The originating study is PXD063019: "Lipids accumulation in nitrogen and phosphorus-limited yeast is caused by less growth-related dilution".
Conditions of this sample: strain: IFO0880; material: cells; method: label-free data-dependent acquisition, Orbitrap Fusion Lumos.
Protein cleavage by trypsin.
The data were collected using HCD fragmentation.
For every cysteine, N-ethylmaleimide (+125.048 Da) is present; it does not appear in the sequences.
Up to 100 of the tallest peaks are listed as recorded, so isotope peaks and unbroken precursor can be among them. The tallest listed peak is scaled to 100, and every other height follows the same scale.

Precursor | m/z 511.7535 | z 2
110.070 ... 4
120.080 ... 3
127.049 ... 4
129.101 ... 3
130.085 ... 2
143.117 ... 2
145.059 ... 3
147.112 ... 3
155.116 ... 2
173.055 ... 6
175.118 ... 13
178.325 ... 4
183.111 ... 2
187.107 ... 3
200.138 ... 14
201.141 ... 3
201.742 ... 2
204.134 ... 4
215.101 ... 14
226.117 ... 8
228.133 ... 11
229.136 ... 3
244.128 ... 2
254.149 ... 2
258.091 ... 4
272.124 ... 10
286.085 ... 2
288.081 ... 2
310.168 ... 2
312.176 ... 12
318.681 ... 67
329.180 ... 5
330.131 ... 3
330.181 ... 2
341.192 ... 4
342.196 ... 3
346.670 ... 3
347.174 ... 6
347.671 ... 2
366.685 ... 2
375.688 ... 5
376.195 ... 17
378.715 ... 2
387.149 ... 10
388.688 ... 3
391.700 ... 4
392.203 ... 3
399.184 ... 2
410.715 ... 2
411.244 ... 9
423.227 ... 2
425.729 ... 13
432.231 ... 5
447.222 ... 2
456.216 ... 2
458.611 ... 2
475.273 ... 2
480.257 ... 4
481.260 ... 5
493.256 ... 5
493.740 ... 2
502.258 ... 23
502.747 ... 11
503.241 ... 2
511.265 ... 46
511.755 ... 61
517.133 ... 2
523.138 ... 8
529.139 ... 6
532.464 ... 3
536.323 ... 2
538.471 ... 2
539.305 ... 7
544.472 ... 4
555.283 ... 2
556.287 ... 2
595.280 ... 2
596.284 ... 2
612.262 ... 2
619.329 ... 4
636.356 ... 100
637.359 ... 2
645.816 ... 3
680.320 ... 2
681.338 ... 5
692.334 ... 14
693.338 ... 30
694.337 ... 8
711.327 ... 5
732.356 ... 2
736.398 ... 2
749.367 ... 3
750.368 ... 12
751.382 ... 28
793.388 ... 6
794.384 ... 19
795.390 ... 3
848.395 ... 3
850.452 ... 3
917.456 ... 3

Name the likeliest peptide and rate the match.
GDVDPQVHR (0.99)

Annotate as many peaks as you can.
y5: 636.36
y5^2: 318.68
p^2: 511.76
y6: 751.38
y6^2: 376.20
int. DV: 215.10
int. QV-28: 200.14
y1: 175.12
y7^2: 425.73
y2: 312.18
p-18^2: 502.75
int. QV: 228.13
b4: 387.15
b3: 272.12
y3: 411.24
int. PQ: 226.12
y4: 539.31
b2: 173.06
b7: 711.33
Imm-H: 110.07
y5-17: 619.33
int. QV+i: 229.14
int. QV-28+i: 201.14
a2: 145.06
y7: 850.45
b8: 848.40
int. DV-28: 187.11
int. DVD: 330.13
a3: 244.13
y5-17^2: 310.17
y5+i: 637.36
p-17^2: 503.24
b6: 612.26